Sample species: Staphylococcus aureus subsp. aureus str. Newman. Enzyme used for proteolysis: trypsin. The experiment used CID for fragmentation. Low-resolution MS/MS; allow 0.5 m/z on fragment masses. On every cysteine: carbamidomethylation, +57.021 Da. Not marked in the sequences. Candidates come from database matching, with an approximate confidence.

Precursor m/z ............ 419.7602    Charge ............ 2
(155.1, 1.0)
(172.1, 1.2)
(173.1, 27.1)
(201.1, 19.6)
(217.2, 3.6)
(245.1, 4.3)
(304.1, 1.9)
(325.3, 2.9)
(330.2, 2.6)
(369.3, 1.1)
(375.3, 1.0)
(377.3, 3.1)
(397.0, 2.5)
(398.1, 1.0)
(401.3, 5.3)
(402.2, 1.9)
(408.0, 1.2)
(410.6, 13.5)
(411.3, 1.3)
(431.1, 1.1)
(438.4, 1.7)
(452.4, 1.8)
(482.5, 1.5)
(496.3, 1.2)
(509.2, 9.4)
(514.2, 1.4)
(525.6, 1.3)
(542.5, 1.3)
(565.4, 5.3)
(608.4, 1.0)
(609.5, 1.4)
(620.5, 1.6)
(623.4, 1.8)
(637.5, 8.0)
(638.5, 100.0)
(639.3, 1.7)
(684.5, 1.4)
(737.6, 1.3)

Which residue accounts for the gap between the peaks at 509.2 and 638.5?
The residue mass of glutamate (E) is 129.0, which matches the gap of 129.3.

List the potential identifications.
TVEALGLK(+8) 99%

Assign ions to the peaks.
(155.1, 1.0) unassigned
(172.1, 1.2) unassigned
(173.1, 27.1) a2
(201.1, 19.6) b2
(217.2, 3.6) unassigned
(245.1, 4.3) unassigned
(304.1, 1.9) unassigned
(325.3, 2.9) y3
(330.2, 2.6) b3
(369.3, 1.1) unassigned
(375.3, 1.0) unassigned
(377.3, 3.1) unassigned
(397.0, 2.5) unassigned
(398.1, 1.0) unassigned
(401.3, 5.3) b4
(402.2, 1.9) b4 isotope
(408.0, 1.2) unassigned
(410.6, 13.5) p-H2O²⁺
(411.3, 1.3) unassigned
(431.1, 1.1) unassigned
(438.4, 1.7) unassigned
(452.4, 1.8) unassigned
(482.5, 1.5) unassigned
(496.3, 1.2) unassigned
(509.2, 9.4) y5
(514.2, 1.4) unassigned
(525.6, 1.3) unassigned
(542.5, 1.3) unassigned
(565.4, 5.3) unassigned
(608.4, 1.0) unassigned
(609.5, 1.4) unassigned
(620.5, 1.6) unassigned
(623.4, 1.8) unassigned
(637.5, 8.0) unassigned
(638.5, 100.0) y6
(639.3, 1.7) y6 isotope
(684.5, 1.4) unassigned
(737.6, 1.3) unassigned